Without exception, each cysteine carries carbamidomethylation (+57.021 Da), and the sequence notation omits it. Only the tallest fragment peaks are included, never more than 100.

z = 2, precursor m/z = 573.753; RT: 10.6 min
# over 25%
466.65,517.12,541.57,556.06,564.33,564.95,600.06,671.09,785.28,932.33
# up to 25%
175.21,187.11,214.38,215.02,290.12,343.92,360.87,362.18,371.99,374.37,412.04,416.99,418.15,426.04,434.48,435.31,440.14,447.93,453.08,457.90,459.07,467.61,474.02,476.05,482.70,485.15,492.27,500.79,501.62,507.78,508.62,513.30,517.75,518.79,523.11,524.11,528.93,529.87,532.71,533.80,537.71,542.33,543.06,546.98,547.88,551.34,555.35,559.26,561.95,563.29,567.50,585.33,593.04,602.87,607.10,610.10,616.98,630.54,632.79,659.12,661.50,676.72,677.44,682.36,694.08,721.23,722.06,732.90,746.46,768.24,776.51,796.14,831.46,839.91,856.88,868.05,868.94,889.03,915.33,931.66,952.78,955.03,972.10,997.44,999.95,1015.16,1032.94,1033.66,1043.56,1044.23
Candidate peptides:
  ITM(+15.99)NAM(+15.99)YDR (0.99)
Calculated monoisotopic mass: 1145.4845 Da | Intensity explained: 54% | Bond coverage: 7 of 8 | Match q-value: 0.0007 | Protein match: 6-phospho-beta-glucosidase (C8U37_104112, A0A2T5INR2) | Location: 355-363 | Species: Trichococcus patagoniensis | Precursor neutral mass: 1145.491 Da
What each peak is:
mz,ion
215.02,b(2)
343.92,b(3)-H2O
453.08,y(3)
457.90,b(4)-H2O or y(7)-H2O(2+)
466.65,y(7)(2+)
476.05,b(4)
517.12,y(8)(2+)
546.98,b(5)
547.88,b(5) 13C
564.95,prec-H2O(2+)
600.06,y(4)
671.09,y(5)
694.08,b(6)
785.28,y(6)
932.33,y(7)
972.10,b(8)
1015.16,y(8)-H2O
1032.94,y(8)

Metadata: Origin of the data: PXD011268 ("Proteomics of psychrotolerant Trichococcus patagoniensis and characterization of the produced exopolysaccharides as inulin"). Sample: Trichococcus patagoniensis. Conditions of this sample: strain: DSM 18806T; material: cells; treatment: growth at 0 °C; extract: French press lysate, in-gel tryptic digest; fraction: gel slice b. Proteolysis was carried out with trypsin. Tandem mass spectra were obtained on LTQ Orbitrap by means of CID fragmentation. Fragment tolerance: 0.5 m/z.